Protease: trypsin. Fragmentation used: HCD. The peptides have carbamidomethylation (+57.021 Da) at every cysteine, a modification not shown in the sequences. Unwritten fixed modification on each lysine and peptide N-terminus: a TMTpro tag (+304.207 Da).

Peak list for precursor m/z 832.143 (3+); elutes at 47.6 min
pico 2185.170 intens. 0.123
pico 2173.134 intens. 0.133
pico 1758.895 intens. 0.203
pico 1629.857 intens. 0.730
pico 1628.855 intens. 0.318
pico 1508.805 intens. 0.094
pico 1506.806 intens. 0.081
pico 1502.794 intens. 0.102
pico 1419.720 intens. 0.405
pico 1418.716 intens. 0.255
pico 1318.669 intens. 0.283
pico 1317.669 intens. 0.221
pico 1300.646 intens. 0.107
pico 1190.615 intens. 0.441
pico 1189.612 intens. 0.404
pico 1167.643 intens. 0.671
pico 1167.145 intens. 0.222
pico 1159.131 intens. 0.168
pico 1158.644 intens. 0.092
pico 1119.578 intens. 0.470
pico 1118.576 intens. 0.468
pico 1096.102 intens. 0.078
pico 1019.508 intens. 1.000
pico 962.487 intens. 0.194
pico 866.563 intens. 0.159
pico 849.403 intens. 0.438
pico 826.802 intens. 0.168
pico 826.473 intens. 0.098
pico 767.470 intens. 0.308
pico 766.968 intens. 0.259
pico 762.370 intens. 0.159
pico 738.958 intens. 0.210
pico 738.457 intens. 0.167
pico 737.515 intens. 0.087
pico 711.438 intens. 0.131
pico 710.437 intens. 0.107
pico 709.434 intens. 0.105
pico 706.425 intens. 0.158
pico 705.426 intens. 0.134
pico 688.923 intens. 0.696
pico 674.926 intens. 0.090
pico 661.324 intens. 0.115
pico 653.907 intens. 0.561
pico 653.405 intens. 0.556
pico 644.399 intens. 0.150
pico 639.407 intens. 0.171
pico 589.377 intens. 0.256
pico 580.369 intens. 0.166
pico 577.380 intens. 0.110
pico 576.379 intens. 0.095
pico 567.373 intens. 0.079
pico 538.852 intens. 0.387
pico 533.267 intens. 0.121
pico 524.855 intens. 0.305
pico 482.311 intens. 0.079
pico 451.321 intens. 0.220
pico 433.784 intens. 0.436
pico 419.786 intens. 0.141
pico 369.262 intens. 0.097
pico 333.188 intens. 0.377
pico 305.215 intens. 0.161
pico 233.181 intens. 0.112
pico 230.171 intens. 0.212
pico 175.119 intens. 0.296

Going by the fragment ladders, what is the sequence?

Precursor m/z 832.143 at 3+ works out to 2493.407 Da neutral mass.

y series, C-terminal end first, starting from the mass of water plus a proton (19.018):
y1 175.119: +156.101 = R
y3 333.188: +158.069 = perhaps A + S, or G + T (order unknown)
y5 533.267: +200.079 = perhaps A + E (order unknown)
y6 661.324: +128.057 = Q
y7 762.370: +101.046 = T
y8 849.403: +87.033 = S
y9 962.487: +113.084 = L/I
y10 1019.508: +57.021 = G
y11 1118.576: +99.068 = V
y12 1189.612: +71.036 = A
y13 1317.669: +128.057 = Q
y14 1418.716: +101.047 = T
y16 1628.855: +210.139 = perhaps L/I + P (order unknown)
How far from the last y ion to MH+? 865.56 = perhaps E + K(+304.21), after taking off the terminal +304.21 (order unknown)

From a start of one proton (1.007), the b ions read from the N-terminal end:
b1 737.515: +736.508 = K(+304.21) with the terminal +304.21
b2 866.563: +129.048 = E

These steps get as far as KE<210.139>TQAVGLSTQ<200.079><158.069>R, leaving the gaps open. L is written for L/I.

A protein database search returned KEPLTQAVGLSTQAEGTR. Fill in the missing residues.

PL weighs 210.137, for the gap of 210.139.
AE weighs 200.080, for the gap of 200.079.
GT weighs 158.069, for the gap of 158.069.
The whole peptide comes to 2493.405 Da, against 2493.407 measured.

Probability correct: 99%
Peak assignments: 175.119 = y1, 305.215 = intact tag, 333.188 = y3, 369.262 = b1++, 433.784 = b2++, 482.311 = b3++, 533.267 = y5, 538.852 = b4++, 580.369 = b5-H2O++, 589.377 = b5++, 644.399 = b6-H2O++, 653.405 = b6++, 653.907 = b6++ 13C, 661.324 = y6, 688.923 = b7++, 737.515 = b1, 738.457 = b8++, 738.958 = b8++ 13C, 762.370 = y7, 766.968 = b9++, 767.470 = b9++ 13C, 826.473 = precursor-NH3+++, 826.802 = precursor-NH3+++ 13C, 849.403 = y8, 866.563 = b2, 962.487 = y9, 1019.508 = y10, 1118.576 = y11, 1119.578 = y11 13C, 1189.612 = y12, 1190.615 = y12 13C, 1300.646 = y13-NH3, 1317.669 = y13, 1318.669 = y13 13C, 1418.716 = y14, 1419.720 = y14 13C, 1628.855 = y16